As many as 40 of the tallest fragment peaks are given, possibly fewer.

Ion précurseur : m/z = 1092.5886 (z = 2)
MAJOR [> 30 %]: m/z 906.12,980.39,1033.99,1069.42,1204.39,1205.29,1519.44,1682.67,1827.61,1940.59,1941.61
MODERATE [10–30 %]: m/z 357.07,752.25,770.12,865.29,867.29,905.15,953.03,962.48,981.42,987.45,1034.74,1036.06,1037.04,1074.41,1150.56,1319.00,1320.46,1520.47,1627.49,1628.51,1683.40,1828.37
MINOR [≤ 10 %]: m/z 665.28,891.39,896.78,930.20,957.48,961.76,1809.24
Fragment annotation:
| m/z | ion |
|---|---|
| 357.07 | y3 +IPK |
| 1204.39 | y11 |
| 1519.44 | y14 +SLD |
| 1682.67 | y15 +Y |
| 906.12 | y16 2+ +K |
| 987.45 | y17 2+ +Y |
| 1036.06 | y18 2+ +P |
| 665.28 | b5 |
| 752.25 | b6 +S |
| 865.29 | b7 +L |
| 980.39 | b8 +D |
| 1150.56 | b10 +GI |
| 1627.49 | b14 |
| 1827.61 | b16 +SI |
| 1940.59 | b17 +I |
| 896.78 | y16-H2O 2+ |
| 962.48 | b8-H2O or b17-NH3 2+ |
| 981.42 | b8 isotope |
| 1205.29 | y11 isotope |
| 1520.47 | y14 isotope |
| 1628.51 | b14 isotope |
| 1941.61 | b17 isotope |
Peptide: IPYKYSLDGIS(+27.99)NTFSIIPK
Confidence: long shot
Other contenders: IPYKYSLDGISNT(+27.99)FSIIPK [long shot]; IPYKYSLDGISNTFS(+27.99)IIPK [long shot]
The fragments leave the site open.
Protein match: Formate acetyltransferase (C8U37_10827, A0A2T5IKY9); Taxon: Trichococcus patagoniensis

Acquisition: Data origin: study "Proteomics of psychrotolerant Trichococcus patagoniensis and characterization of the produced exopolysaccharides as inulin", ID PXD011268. The sample comes from Trichococcus patagoniensis. Sample conditions: strain: DSM 18806T; material: cells; treatment: growth at 30 °C; extract: French press lysate, in-gel tryptic digest; fraction: gel slice a. The proteins underwent trypsin digestion. The fragmentation method was CID, and the measurements were made on LTQ Orbitrap. Low-resolution MS/MS; allow 0.5 m/z on fragment masses.